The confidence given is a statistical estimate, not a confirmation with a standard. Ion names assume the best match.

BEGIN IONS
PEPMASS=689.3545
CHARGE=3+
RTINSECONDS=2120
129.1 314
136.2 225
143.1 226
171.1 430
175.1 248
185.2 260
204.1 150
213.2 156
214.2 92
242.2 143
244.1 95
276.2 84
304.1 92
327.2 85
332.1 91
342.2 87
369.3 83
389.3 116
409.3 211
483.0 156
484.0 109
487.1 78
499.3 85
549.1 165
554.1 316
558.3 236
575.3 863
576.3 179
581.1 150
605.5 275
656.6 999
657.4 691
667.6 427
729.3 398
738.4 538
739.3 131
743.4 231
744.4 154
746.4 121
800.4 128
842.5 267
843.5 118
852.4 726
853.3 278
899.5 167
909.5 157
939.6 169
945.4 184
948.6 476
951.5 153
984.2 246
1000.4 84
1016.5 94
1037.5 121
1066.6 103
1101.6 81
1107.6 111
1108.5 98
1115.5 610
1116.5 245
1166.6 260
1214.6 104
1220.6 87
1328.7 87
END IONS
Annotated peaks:
ion	m/z
y1 +R	175.1
y2 +T	276.2
y3 +I	389.3
y5 +GE	575.3
y6 +Y	738.4
y7 +N	852.4
y8 +V	951.5
y9 +D	1066.6
y17^2	948.6
y18^2 +A	984.2
y18^3	656.6
b2 +VA	171.1
b3 +A	242.2
b5 +TR	499.3
b7 +TE	729.3
b8 +I	842.5
b9 +G	899.5
b10 +T	1000.4
b11 +D	1115.5
b12 +V	1214.6
b13 +N	1328.7
b14^2 +Y	746.4
a2	143.1
b11^2 or y5-17	558.3
Y immonium	136.2
y5 13C	576.3
y6 13C	739.3
b8 13C	843.5
y7 13C	853.3
b11 13C	1116.5
Peptide call: VAATRTEIGTDVNYGEITR
Certainty: 99%
Next best: none in contention
Modified residues: none
Elemental formula: C87H144N26O32
Precursor error: -1.1 ppm
Explained intensity: 59%
Backbone bonds with an ion: 15 of 18
Observed mass: 2065.042 Da
Stretches of unproven order: T4-R5, T6-E7, G15-E16

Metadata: Proteolysis: trypsin. Note that the data were acquired on Orbitrap Fusion with HCD fragmentation. The fragment scans are low resolution (about ±0.5 m/z).